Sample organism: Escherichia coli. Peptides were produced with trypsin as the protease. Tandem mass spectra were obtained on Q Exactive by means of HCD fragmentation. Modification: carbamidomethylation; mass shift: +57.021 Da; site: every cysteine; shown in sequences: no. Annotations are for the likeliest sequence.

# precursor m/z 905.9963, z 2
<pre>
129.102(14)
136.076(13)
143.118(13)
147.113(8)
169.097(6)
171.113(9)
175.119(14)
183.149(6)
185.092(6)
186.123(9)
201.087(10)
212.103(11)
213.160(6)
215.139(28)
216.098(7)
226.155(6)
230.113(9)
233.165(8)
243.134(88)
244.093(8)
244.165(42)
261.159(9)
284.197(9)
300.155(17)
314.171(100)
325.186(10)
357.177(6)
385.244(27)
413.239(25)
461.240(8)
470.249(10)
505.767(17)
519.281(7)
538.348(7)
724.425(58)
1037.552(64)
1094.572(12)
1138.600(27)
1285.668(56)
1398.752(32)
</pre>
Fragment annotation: y1 +R = 175.12; y4 +HLL = 538.35; y5 +W = 724.43; y8 +PTD = 1037.55; y8²⁺ = 519.28; y9 +T = 1138.60; y10 +F = 1285.67; y11 +I = 1398.75; b2 +LE = 243.13; b3 +A = 314.17; b4 +V = 413.24; a2 = 215.14; a4 = 385.24; int. AV-CO = 143.12; int. AV = 171.11; int. EA = 201.09; int. VI = 213.16; int. IF-CO = 233.17; int. IF = 261.16; int. AVI = 284.20; int. EAV = 300.16
Rank 1: LEAVIFTPTDWHLLR
Match confidence: 99%
Mods: none
Elemental formula: C86H131N21O22
Calculated monoisotopic mass: 1809.9778 Da
Mass error: +0.2 ppm
Share of listed intensity explained: 75%
Cleavages seen: 9 of 14
Protein match: Universal stress protein E (uspE, P0AAC2)
Position in protein: 122-136
Neutral mass: 1809.978 Da